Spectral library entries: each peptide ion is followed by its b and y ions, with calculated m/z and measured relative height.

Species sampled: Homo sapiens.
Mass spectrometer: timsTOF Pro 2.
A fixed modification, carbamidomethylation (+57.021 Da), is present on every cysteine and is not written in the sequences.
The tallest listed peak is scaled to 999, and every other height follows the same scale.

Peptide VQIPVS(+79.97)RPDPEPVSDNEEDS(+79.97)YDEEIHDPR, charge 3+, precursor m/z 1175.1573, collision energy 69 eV
228.134 214 b2
272.172 999 y2
341.218 81 b3
387.199 111 y3
438.271 65 b4
505.731 104 y8++
524.258 121 y4
537.340 74 b5
637.342 136 y5
670.761 163 y10++
728.275 80 y11++
766.384 65 y6
895.427 92 y7
914.339 28 y14++
1010.454 18 y8
1173.517 12 y9
1175.977 104 b20++
1315.023 38 b22++
1340.516 47 y10
1395.667 32 b12
1500.607 28 b25++
1543.600 58 y25++
1584.585 43 y12
1592.127 42 y26++
1626.650 50 b27++
1648.669 75 y27++
1696.794 12 b15
1810.837 94 b16
1939.880 57 b17

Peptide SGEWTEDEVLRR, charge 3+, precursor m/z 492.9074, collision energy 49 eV
175.119 488 y1
272.190 380 y4++
331.220 204 y2
336.711 999 y5++
394.225 388 y6++
444.304 35 y3
458.746 622 y7++
460.183 161 b4
509.270 522 y8++
543.373 246 y4
602.309 192 y9++
666.831 242 y10++
672.415 200 y5
695.341 196 y11++
787.442 154 y6
916.485 238 y7
1017.532 165 y8

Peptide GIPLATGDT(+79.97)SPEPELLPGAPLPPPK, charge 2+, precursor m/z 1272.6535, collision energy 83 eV
244.166 274 y2
268.166 125 b3
341.218 999 y3
381.250 105 b4
438.271 698 y4
452.287 125 b5
553.334 261 b6
610.356 191 b7
648.408 181 y6
719.445 151 y7
725.383 63 b8
776.466 135 y8
873.519 490 y9
986.603 218 y10
993.429 110 b10
1090.482 105 b11
1099.687 208 y11
1219.524 70 b12
1325.783 156 y13
1445.620 85 b14
1551.878 105 y15
1558.704 28 b15
1671.788 130 b16
1819.924 125 y17
1896.899 25 b19
1991.973 28 y19

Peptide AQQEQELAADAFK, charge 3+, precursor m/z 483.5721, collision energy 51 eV
294.181 931 y2
328.162 999 b3
480.245 677 y4
585.263 982 b5
622.320 711 y6
735.404 711 y7

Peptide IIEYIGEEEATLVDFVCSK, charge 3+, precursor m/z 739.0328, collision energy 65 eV
356.218 983 b3
394.175 546 y3
493.244 999 y4
755.339 812 y6
854.408 702 y7
1068.539 187 y9

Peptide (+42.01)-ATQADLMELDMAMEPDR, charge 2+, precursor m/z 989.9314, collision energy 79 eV
343.161 722 b3
387.199 999 y3
414.198 470 b4
516.241 108 y4
529.225 686 b5
642.309 674 b6
647.282 518 y5
718.319 614 y6
773.350 325 b7
849.359 710 y7
902.392 554 b8
964.386 385 y8
1077.470 795 y9
1206.513 253 y10
1337.553 505 y11
1450.637 505 y12
1565.664 505 y13
1636.702 156 y14

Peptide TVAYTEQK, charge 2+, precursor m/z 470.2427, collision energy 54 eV
201.123 542 b2
272.160 141 b3
275.171 202 y2
404.214 711 y3
505.262 999 y4
668.325 585 y5
739.362 181 y6
838.430 346 y7

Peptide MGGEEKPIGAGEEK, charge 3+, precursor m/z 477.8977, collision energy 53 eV
189.069 263 b2
246.091 655 b3
276.155 349 y2
352.185 193 y7++
405.198 344 y3
462.219 494 y4
504.176 440 b5
514.247 134 b11++
533.257 215 y5
590.278 999 y6
703.362 521 y7
729.324 295 b7
800.415 876 y8
928.510 215 y9
970.466 274 b10
1057.552 118 y10

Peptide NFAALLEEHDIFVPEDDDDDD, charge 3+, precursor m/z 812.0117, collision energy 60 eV
262.119 950 b2
333.156 917 b3
759.404 147 b7
935.275 950 y8
1140.532 770 b10
1400.684 999 b12
1499.753 197 b13

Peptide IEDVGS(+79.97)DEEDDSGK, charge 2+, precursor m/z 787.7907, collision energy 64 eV
204.134 352 y2
243.134 429 b2
291.166 816 y3
358.161 999 b3
406.193 267 y4
521.220 506 y5
650.263 492 y6
779.305 352 y7
894.332 563 y8
1061.331 338 y9
1118.352 77 y10
1217.421 183 y11
1332.448 155 y12

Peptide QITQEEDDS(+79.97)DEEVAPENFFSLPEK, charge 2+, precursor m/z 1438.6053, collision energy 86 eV
242.150 331 b2
343.198 556 b3
373.208 999 y3
471.256 331 b4
486.292 542 y4
573.324 800 y5
600.299 404 b5
720.393 602 y6
729.341 165 b6
844.368 132 b7
867.461 298 y7
959.395 298 b8
981.504 291 y8
1126.394 218 b9
1207.599 430 y10
1241.421 271 b10
1278.636 331 y11
1377.705 60 y12
1506.747 463 y13
1598.574 311 b13
1635.790 159 y14
1669.611 542 b14